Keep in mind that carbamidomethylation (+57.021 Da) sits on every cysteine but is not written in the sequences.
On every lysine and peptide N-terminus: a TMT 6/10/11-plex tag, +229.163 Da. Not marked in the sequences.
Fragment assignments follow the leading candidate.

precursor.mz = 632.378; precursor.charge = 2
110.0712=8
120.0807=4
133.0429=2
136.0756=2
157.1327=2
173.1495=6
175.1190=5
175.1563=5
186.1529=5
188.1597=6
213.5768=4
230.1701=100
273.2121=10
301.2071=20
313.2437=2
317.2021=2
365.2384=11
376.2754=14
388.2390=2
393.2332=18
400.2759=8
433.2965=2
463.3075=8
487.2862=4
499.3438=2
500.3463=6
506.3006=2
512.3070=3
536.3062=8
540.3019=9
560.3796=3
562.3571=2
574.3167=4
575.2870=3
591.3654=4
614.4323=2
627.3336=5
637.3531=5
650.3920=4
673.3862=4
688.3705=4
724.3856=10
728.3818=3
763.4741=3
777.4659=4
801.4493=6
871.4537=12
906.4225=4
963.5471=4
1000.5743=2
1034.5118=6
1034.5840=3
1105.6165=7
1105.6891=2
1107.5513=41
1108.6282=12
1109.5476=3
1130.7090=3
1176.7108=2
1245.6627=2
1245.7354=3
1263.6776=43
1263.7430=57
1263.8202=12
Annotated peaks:
* 230.1701 = intact tag
* 1263.7430 = parent
* 301.2071 = b1
* 273.2121 = a1
* 463.3075 = y2
* 801.4493 = b5
* 574.3167 = b3
* 777.4659 = y5
* 963.5471 = y6
* 673.3862 = b4
* 487.2862 = b2
* 591.3654 = y3
Rank 1: AWSVQKS [highly likely, 90%]
Formula: C52[13C]8H96N12[15N]2O15 | Matched intensity: 40% | Source protein: Kynurenine--oxoglutarate transaminase 3 (KYAT3, Q6YP21) | Organism: Homo sapiens | Neutral mass: 1262.741 Da

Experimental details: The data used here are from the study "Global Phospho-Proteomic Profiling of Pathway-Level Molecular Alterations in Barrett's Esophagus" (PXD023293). The analysed material came from Homo sapiens. Recorded for this sample: material: esophageal biopsy; multiplexed: Barrett's esophagus, paired adjacent normal and non-Barrett's control biopsies. The enzyme used for digestion was trypsin. Measurements were performed with Q Exactive HF-X as the instrument. These are deconvoluted peaks, so an ion of higher charge, the precursor included, can appear at its 1+ m/z.